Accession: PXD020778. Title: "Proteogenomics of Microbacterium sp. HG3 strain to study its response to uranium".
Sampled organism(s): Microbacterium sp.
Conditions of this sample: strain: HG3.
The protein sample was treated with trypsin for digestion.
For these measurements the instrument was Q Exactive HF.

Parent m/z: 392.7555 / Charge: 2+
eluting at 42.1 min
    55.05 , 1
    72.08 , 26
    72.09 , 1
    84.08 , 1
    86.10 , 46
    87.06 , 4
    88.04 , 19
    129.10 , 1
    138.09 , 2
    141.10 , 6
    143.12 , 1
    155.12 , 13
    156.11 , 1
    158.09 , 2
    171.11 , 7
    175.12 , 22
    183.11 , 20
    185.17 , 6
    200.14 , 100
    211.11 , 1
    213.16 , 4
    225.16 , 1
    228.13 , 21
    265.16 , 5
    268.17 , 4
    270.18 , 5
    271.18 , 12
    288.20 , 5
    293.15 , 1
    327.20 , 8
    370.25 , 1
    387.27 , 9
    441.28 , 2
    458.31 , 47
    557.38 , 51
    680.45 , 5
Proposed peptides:
1. NLVAVLR	75%
2. NIVAVLR	25%
The I/L forms fit the peaks equally well.
Observed mass: 783.496 Da
Fragment matches for the first candidate: y1 at 175.12, y2 at 288.20, y3 at 387.27, y4 at 458.31, y5 at 557.38, b2 at 228.13, b3 at 327.20, y1-NH3 at 158.09, y2-NH3 at 271.18, y3-NH3 at 370.25, y4-NH3 at 441.28, b2-NH3 at 211.11, a1 at 87.06, a2 at 200.14, internal VA-CO at 143.12, internal VA at 171.11, internal LV-CO at 185.17, internal LV at 213.16, internal VAV at 270.18, imm. V at 72.08, imm. L/I at 86.10